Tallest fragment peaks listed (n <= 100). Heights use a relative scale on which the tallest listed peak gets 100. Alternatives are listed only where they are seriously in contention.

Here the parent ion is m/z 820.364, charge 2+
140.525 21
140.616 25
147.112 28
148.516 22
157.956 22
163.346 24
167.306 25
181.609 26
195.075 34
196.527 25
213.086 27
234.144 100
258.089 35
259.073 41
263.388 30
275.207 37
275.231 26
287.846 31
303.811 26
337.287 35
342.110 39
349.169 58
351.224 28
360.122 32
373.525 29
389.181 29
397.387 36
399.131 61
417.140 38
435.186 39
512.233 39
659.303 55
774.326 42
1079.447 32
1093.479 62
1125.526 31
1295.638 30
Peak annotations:
- y1, 147.112
- y2, 234.144
- b2-H2O, 258.089
- b2-NH3, 259.073
- y3, 349.169
- b3-NH3, 360.122
- b4-NH3, 417.140
- internal FTAD, 435.186
- y4, 512.233
- y5, 659.303
- y6, 774.326
- y9, 1093.479
Putative peptide: QM(ox)TGIFTADFYDSK [high]
Modifications: oxidation on M2
Elemental formula: C73H106N16O25S
Monoisotopic mass: 1638.7236 Da
Share of listed intensity explained: 43%
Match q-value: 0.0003
Protein match: Glycosyl hydrolase, BNR repeat-containing protein (Fjoh_4778, A5FAJ8)
Measured neutral mass: 1638.713 Da
Stretches of unproven order: Q1-I5, F6-A8

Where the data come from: organism=Flavobacterium johnsoniae UW101. Sample details: strain: UW101; material: soluble fraction; extract: SDS-PAGE gel bands, trypsin digest. The digestion used trypsin. Spectra were acquired on Orbitrap Fusion Lumos.